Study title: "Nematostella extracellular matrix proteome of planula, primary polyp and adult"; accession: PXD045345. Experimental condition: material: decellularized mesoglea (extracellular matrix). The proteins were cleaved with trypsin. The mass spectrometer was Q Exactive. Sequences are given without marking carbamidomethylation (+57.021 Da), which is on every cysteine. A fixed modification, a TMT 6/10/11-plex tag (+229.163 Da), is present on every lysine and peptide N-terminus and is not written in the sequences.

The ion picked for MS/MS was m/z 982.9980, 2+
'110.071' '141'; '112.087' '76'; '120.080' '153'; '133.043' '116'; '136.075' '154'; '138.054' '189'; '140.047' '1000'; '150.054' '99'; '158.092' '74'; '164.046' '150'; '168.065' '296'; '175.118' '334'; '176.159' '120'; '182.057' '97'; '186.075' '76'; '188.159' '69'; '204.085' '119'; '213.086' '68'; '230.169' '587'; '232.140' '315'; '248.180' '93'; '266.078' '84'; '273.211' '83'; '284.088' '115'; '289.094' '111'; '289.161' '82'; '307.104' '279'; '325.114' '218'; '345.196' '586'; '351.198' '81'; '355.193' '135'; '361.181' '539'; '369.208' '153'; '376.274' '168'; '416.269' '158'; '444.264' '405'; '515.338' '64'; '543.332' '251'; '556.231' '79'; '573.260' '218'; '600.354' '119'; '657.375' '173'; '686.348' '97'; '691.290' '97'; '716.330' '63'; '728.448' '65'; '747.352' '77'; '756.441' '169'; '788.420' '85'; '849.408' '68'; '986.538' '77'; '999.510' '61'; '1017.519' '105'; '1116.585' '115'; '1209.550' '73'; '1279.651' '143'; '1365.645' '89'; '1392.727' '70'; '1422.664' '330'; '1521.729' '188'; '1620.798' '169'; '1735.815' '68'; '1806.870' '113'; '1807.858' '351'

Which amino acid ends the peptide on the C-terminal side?
Arginine, symbol R.

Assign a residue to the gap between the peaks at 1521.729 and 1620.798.
The spacing of 99.069 matches valine (V), whose residue mass is 99.068.

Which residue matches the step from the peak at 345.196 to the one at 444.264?
The peaks are 99.068 apart, matching valine (V) with residue mass 99.068.

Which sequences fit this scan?
DVVGGVCTVYLPDEGR
Estimated confidence: 99%

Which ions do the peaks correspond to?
{"y(1)": 175.118, "y(2)": 232.140, "y(3)": 361.181, "y(5)": 573.260, "y(6)": 686.348, "y(7)": 849.408, "y(10)": 1209.550, "y(12)": 1365.645, "y(13)": 1422.664, "y(14)": 1521.729, "y(15)": 1620.798, "b(1)": 345.196, "b(2)": 444.264, "b(3)": 543.332, "b(4)": 600.354, "b(5)": 657.375, "b(6)": 756.441, "b(8)": 1017.519, "b(9)": 1116.585, "b(10)": 1279.651, "b(11)": 1392.727, "y(1)-NH3": 158.092, "y(5)-NH3": 556.231, "b(8)-H2O": 999.510, "a(2)": 416.269, "a(3)": 515.338, "a(6)": 728.448, "PD internal": 213.086, "imm(R-NH3)": 112.087, "imm(C(cam))": 133.043, "imm(Y)": 136.075, "intact tag": 230.169}

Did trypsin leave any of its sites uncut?
None were missed.

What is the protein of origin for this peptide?
Transcription elongation factor SPT5 (NEMVEDRAFT_v1g171618, A7SKK6), residues 407 to 422.